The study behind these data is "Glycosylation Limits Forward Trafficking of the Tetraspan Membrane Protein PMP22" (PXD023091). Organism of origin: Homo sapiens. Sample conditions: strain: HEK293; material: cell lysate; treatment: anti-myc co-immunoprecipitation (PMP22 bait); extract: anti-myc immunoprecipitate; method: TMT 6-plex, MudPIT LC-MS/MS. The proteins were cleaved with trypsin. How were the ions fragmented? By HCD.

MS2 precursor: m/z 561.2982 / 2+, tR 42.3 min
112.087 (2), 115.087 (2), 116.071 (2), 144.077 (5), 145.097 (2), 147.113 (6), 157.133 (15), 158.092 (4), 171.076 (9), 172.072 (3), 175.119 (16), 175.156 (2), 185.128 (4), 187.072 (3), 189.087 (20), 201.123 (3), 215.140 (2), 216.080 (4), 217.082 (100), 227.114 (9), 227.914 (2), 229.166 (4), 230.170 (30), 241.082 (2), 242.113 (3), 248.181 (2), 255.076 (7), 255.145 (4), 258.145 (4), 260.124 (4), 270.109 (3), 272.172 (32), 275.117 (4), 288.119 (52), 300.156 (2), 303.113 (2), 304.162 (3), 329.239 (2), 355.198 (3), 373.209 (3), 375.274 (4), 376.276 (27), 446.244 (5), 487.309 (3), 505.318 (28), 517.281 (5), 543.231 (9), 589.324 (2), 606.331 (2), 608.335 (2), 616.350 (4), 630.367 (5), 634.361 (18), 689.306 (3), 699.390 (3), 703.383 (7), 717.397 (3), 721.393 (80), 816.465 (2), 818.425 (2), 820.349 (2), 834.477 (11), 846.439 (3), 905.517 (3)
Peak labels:
y(1) 376.276
y(2) 505.318
y(3) 634.361
y(4) 721.393
y(5) 834.477
y(6) 905.517
b(2) 217.082
b(3) 288.119
y(2)-H2O 487.309
y(3)-H2O 616.350
y(4)-H2O 703.383
y(5)-H2O 816.465
b(3)-H2O 270.109
a(2) 189.087
a(3) 260.124
int AI-CO 157.133
int AI 185.128
int DA 187.072
int IS 201.123
int DAI 300.156
intact tag 230.170
Possible sequences: {"TDAISEEK[+229.1629]": "99%"}
Modified residues: a TMT 6/10/11-plex tag on K8
Elemental formula: C44[13C]4H81N10[15N]O19
Theoretical neutral mass: 1120.5815 Da
Explained intensity: 68%
Cleavages seen: 6 of 7
Source protein: Small COPII coat GTPase SAR1A (SAR1A, Q9NR31)
Observed mass: 1120.582 Da
Order not shown by the fragments: T1-D2